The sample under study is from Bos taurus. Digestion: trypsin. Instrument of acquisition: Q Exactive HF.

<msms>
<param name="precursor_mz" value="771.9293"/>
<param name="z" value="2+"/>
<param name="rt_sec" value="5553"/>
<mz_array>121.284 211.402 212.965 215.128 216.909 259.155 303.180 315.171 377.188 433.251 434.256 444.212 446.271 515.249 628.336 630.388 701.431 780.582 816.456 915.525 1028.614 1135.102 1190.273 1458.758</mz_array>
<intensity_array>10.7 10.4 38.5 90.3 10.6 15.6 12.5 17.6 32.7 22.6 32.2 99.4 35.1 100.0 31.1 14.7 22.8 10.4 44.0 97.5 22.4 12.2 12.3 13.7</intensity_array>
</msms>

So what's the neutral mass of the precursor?
1541.844 Da, which is the difference m/z − 1.00728 multiplied by 2.

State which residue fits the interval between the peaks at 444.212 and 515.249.
The match is alanine (A): gap 71.037, residue mass 71.037.

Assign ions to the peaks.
{"444.212": "b4", "446.271": "y4", "515.249": "b5", "628.336": "b6", "630.388": "y6", "701.431": "y7", "816.456": "y8", "915.525": "y9", "1028.614": "y10"}

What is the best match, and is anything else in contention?
RTGEAIVDAALSALR, probability 0.99

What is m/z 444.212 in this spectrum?
m/z 444.212 corresponds to b4, i.e. the first 4 residues (RTGE), charge 1+.

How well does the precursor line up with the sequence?
The m/z should be 771.9336 in theory, so the error is -5.5 ppm.